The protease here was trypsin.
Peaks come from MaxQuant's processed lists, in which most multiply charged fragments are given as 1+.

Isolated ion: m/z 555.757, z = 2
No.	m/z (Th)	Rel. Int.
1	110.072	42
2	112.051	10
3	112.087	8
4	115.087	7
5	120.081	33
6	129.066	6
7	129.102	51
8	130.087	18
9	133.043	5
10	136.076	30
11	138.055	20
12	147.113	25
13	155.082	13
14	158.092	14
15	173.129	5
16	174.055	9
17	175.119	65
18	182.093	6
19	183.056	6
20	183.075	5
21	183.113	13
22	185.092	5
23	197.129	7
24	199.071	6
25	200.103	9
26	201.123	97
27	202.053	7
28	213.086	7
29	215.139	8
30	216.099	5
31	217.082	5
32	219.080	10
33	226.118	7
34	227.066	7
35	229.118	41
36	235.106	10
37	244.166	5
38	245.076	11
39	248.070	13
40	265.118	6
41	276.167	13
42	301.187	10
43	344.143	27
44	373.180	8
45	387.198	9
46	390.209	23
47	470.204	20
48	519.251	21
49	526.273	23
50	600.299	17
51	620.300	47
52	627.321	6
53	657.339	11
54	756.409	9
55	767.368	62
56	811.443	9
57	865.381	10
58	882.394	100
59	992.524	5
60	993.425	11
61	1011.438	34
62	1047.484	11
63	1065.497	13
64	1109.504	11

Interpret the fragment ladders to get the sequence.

Neutral mass 1109.499 Da (precursor m/z 555.757, 2+).

y ions, from the C-terminus, starting at water plus a proton (19.018):
y1 175.119: +156.101 = R
y2 276.167: +101.048 = T
y3 390.209: +114.042 = N
y4 519.251: +129.042 = E
y5 620.300: +101.049 = T
y6 767.368: +147.068 = F
y7 882.394: +115.026 = D
y8 1011.438: +129.044 = E
Mass difference, last y ion to MH+: 99.07 = V

b ladder (N-terminus first), start = proton (1.007):
b2 229.118: +228.111 = a gap (could be D + L/I, or E + V, or M + P, in either order)
b3 344.143: +115.025 = D

Match = VEDFTENTR, mass (calc.) = 1109.499 Da.

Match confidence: 0.99
Assigned peaks: 175.119 -> y1 | 276.167 -> y2 | 390.209 -> y3 | 519.251 -> y4 | 620.300 -> y5 | 767.368 -> y6 | 882.394 -> y7 | 1011.438 -> y8 | 229.118 -> b2 | 344.143 -> b3 | 158.092 -> y1-NH3 | 373.180 -> y3-NH3 | 993.425 -> y8-H2O | 201.123 -> a2 | 216.099 -> internal-NT | 217.082 -> internal-ED-CO | 227.066 -> internal-ED-H2O | 245.076 -> internal-ED | 112.087 -> Imm-R-NH3 | 120.081 -> Imm-F